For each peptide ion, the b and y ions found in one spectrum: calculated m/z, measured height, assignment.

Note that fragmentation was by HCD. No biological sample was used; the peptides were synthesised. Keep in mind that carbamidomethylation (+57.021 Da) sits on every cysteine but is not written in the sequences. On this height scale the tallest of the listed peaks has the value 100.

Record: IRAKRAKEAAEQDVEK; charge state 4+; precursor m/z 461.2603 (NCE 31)
[147.113,52] "y_1"; [245.629,2] "y_4++"; [270.192,2] "b_2";
[275.524,1] "b_7+++"; [276.155,43] "y_2"; [309.658,7] "y_5++";
[313.216,4] "b_5++"; [318.538,7] "b_8+++"; [342.217,32] "b_9+++";
[365.896,76] "b_10+++"; [374.180,1] "y_6++"; [375.224,42] "y_3";
[408.911,62] "b_11+++"; [409.698,2] "y_7++"; [412.783,14] "b_7++";
[451.597,27] "b_12+++"; [477.304,32] "b_8++"; [489.939,69] "b_13+++";
[490.251,100] "y_4"; [512.822,66] "b_9++"; [522.962,5] "b_14+++";
[524.950,1] "y_14+++"; [548.341,79] "b_10++"; [565.976,4] "b_15+++";
[612.862,82] "b_11++"; [618.309,43] "y_5"; [676.891,8] "b_12++";
[734.405,40] "b_13++"; [747.352,24] "y_6"; [783.939,7] "b_14++";
[818.389,4] "y_7"; [889.426,1] "y_8"

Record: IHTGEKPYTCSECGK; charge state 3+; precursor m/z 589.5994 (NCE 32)
[147.113,10] "y_1"; [204.134,12] "y_2"; [251.150,100] "b_2";
[352.198,12] "b_3"; [364.165,17] "y_3"; [370.639,2] "y_6++";
[382.208,2] "b_7++"; [421.163,1] "y_7++"; [493.208,4] "y_4";
[538.262,4] "b_5"; [551.221,18] "y_9++"; [580.240,13] "y_5";
[615.268,12] "y_10++"; [637.795,1] "b_11++"; [666.357,2] "b_6";
[708.300,18] "y_12++"; [740.270,18] "y_6"; [758.824,77] "y_13++";
[827.353,6] "y_14++"; [841.318,27] "y_7"; [1004.381,10] "y_8";
[1101.434,57] "y_9"; [1229.529,2] "y_10"

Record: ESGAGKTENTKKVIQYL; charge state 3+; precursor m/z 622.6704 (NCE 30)
[132.102,39] "y_1"; [217.082,15] "b_2"; [274.103,8] "b_3";
[295.165,100] "y_2"; [345.140,5] "b_4"; [402.162,2] "b_5";
[423.224,8] "y_3"; [446.287,2] "y_7++"; [496.811,2] "y_8++";
[553.832,5] "y_9++"; [616.318,5] "b_12++"; [631.305,5] "b_7";
[665.852,12] "b_13++"; [668.877,7] "y_11++"; [722.394,24] "b_14++";
[732.925,3] "y_12++"; [761.435,23] "y_13++"; [763.471,7] "y_6";
[786.423,43] "b_15++"; [796.954,9] "y_14++"; [825.465,43] "y_15++";
[867.955,14] "b_16++"; [868.981,21] "y_16++"; [891.566,3] "y_7";
[1103.533,2] "b_11"; [1106.657,2] "y_9"

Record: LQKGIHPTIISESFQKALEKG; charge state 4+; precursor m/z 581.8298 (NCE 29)
[204.134,19] "y_2"; [242.150,31] "b_2"; [333.177,4] "y_3";
[339.208,5] "b_6++"; [438.259,9] "b_8++"; [446.261,4] "y_4";
[460.764,7] "y_8++"; [504.280,15] "y_9++"; [517.298,17] "y_5";
[549.970,53] "y_15+++"; [551.343,8] "b_10++"; [594.859,5] "b_11++";
[595.656,7] "y_16+++"; [612.317,7] "y_11++"; [627.019,5] "b_17+++";
[645.393,18] "y_6"; [652.358,20] "y_18+++"; [659.380,16] "b_12++";
[668.859,13] "y_12++"; [677.409,35] "b_6"; [695.056,100] "y_19+++";
[702.896,13] "b_13++"; [725.401,14] "y_13++"; [737.743,5] "y_20+++";
[773.452,7] "y_7"; [775.925,12] "y_14++"; [776.430,7] "b_14++";
[824.451,22] "y_15++"; [1223.627,7] "y_11"

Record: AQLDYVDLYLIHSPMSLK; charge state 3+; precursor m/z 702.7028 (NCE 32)
[147.113,14] "y_1"; [200.103,100] "b_2"; [260.197,6] "y_2";
[313.187,9] "b_3"; [347.229,10] "y_3"; [400.210,6] "y_7++";
[428.214,4] "b_4"; [456.752,1] "y_8++"; [478.269,1] "y_4";
[513.294,3] "y_9++"; [575.322,26] "y_5"; [591.277,1] "b_5";
[594.826,6] "y_10++"; [651.368,11] "y_11++"; [662.354,32] "y_6";
[708.881,15] "y_12++"; [758.416,19] "y_13++"; [766.393,1] "b_13++";
[799.413,45] "y_7"; [839.947,16] "y_14++"; [897.461,24] "y_15++";
[912.497,33] "y_8"; [954.003,33] "y_16++"; [1025.581,28] "y_9";
[1188.645,25] "y_10"; [1301.729,6] "y_11"; [1416.755,11] "y_12";
[1515.824,1] "y_13"

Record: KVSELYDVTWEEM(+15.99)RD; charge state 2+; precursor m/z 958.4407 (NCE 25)
[228.171,31] "b_2"; [437.181,31] "y_3"; [444.245,26] "b_4";
[557.329,60] "b_5"; [566.224,31] "y_4"; [695.266,35] "y_5";
[720.393,44] "b_6"; [835.420,85] "b_7"; [881.346,44] "y_6";
[891.922,34] "b_14++"; [934.488,55] "b_8"; [982.393,100] "y_7";
[1035.536,27] "b_9"; [1081.462,56] "y_8"; [1196.489,52] "y_9";
[1359.552,57] "y_10"

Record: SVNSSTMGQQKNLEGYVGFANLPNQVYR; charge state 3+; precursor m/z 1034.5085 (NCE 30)
[175.119,13] "y_1"; [187.108,11] "b_2"; [301.151,8] "b_3";
[338.182,12] "y_2"; [388.183,5] "b_4"; [388.706,3] "y_6++";
[437.251,5] "y_3"; [565.309,3] "y_4"; [576.262,2] "b_6";
[631.793,1] "b_12++"; [679.352,4] "y_5"; [688.335,4] "b_13++";
[752.857,2] "b_14++"; [776.405,100] "y_6"; [781.367,3] "b_15++";
[889.489,18] "y_7"; [1003.532,32] "y_8"; [1074.569,28] "y_9";
[1221.637,11] "y_10"; [1263.632,4] "y_22++"; [1278.659,52] "y_11";
[1375.663,2] "b_13"; [1377.727,13] "y_12"; [1504.706,3] "b_14";
[1507.743,1] "y_27++"; [1561.728,2] "b_15"; [1597.812,4] "y_14";
[1726.855,3] "y_15"

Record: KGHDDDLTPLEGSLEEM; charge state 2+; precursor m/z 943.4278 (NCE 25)
[150.058,11] "y_1"; [279.101,6] "y_2"; [408.144,5] "y_3";
[521.228,5] "y_4"; [611.291,8] "b_11++"; [639.802,15] "b_12++";
[665.281,13] "y_6"; [683.318,30] "b_13++"; [739.860,20] "b_14++";
[781.348,18] "b_7"; [794.324,7] "y_7"; [804.381,78] "b_15++";
[868.902,71] "b_16++"; [882.395,100] "b_8"; [1004.461,63] "y_9";
[1092.532,23] "b_10"; [1105.508,8] "y_10"; [1221.575,31] "b_11";
[1365.628,5] "b_13"; [1478.712,8] "b_14"

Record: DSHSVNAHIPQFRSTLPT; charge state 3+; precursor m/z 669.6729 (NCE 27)
[120.066,3] "y_1"; [217.118,55] "y_2"; [330.202,1] "y_3";
[340.125,7] "b_3"; [424.686,100] "b_8++"; [427.157,4] "b_4";
[481.228,36] "b_9++"; [523.785,27] "y_9++"; [526.226,2] "b_5";
[580.327,5] "y_10++"; [640.269,1] "b_6"; [648.857,1] "y_11++";
[674.383,2] "y_6"; [711.306,19] "b_7"; [741.397,2] "y_13++";
[790.931,4] "y_14++"; [821.452,5] "y_7"; [834.447,12] "y_15++";
[839.408,8] "b_15++"; [848.365,22] "b_8"; [895.950,25] "b_16++";
[902.976,2] "y_16++"; [949.510,2] "y_8"; [961.449,14] "b_9";
[1046.563,89] "y_9"; [1159.647,4] "y_10"

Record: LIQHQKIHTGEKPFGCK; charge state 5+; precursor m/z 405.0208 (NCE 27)
[147.113,31] "y_1"; [227.175,9] "b_2"; [304.647,79] "y_5++";
[364.165,29] "y_3"; [387.522,24] "y_10+++"; [461.726,18] "y_8++";
[510.601,17] "y_13+++"; [511.233,39] "y_4"; [512.250,90] "y_9++";
[556.288,100] "y_14+++"; [580.779,18] "y_10++"; [608.286,49] "y_5";
[765.398,10] "y_13++"

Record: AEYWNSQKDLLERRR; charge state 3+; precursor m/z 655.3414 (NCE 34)
[175.119,74] "y_1"; [201.087,58] "b_2"; [244.164,8] "y_3++";
[331.220,4] "y_2"; [364.150,18] "b_3"; [421.770,38] "y_6++";
[479.283,6] "y_7++"; [487.321,7] "y_3"; [543.331,8] "y_8++";
[550.230,4] "b_4"; [607.360,10] "y_9++"; [616.364,2] "y_4";
[650.876,41] "y_10++"; [664.273,2] "b_5"; [707.897,100] "y_11++";
[800.937,62] "y_12++"; [842.532,6] "y_6"; [882.469,36] "y_13++";
[895.453,2] "b_14++"; [946.990,4] "y_14++"

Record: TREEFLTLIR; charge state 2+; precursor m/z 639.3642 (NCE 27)
[175.119,100] "y_1"; [258.156,20] "b_2"; [288.203,6] "y_2";
[387.199,14] "b_3"; [401.287,4] "y_3"; [439.224,9] "b_7++";
[495.766,7] "b_8++"; [502.335,16] "y_4"; [516.241,28] "b_4";
[588.840,10] "y_9++"; [615.419,14] "y_5"; [663.310,5] "b_5";
[762.487,46] "y_6"; [776.394,12] "b_6"; [877.441,22] "b_7";
[891.530,22] "y_7"; [990.525,45] "b_8"; [1020.572,60] "y_8";
[1103.609,65] "b_9"